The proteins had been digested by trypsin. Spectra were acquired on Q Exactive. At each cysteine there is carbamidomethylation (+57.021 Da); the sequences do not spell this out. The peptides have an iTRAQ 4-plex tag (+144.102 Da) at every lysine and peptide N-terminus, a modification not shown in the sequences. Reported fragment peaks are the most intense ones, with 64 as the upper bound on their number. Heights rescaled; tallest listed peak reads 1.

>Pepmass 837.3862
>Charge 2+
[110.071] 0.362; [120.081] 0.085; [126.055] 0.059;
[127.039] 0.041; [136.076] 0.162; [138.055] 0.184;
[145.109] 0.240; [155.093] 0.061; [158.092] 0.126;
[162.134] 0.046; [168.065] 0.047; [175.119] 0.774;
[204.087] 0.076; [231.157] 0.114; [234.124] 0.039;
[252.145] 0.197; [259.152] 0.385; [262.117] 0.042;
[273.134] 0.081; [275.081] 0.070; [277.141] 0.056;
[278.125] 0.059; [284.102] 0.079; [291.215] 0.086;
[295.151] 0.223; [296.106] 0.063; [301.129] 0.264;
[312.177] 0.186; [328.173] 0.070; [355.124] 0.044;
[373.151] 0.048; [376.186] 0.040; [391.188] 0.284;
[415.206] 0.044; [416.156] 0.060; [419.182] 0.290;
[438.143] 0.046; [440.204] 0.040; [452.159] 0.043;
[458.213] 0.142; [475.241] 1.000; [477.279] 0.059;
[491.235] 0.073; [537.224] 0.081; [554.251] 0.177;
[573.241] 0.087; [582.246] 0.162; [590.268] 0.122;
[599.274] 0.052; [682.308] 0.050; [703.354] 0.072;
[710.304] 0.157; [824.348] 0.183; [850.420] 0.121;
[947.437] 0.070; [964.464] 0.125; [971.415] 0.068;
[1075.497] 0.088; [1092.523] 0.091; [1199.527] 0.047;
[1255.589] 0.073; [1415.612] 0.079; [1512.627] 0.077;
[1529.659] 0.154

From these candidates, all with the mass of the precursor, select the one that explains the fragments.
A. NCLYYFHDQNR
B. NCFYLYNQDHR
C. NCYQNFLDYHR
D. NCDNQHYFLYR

The answer is NCYQNFLDYHR, option C. Series b and y, matched ions: 5 for A, 6 for B, 17 for C and 5 for D.

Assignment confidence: 99%
Labelled peaks: 110.07 is imm(H); 120.08 is imm(F); 136.08 is imm(Y); 145.11 is tag ion; 158.09 is y1-NH3; 175.12 is y1; 231.16 is a1; 234.12 is internal NF-CO; 259.15 is b1; 262.12 is internal NF; 273.13 is internal YH-CO; 295.15 is y2-NH3; 301.13 is internal YH; 312.18 is y2; 376.19 is internal FLD; 391.19 is a2; 416.16 is internal DYH; 419.18 is b2; 452.16 is internal CYQ; 458.21 is y3-NH3; 475.24 is y3; 554.25 is a3; 573.24 is y4-NH3; 582.25 is b3; 590.27 is y4; 682.31 is a4; 703.35 is y5; 710.30 is b4; 824.35 is b5; 850.42 is y6; 947.44 is y7-NH3; 964.46 is y7; 971.42 is b6; 1075.50 is y8-NH3; 1092.52 is y8; 1199.53 is b8; 1255.59 is y9; 1415.61 is y10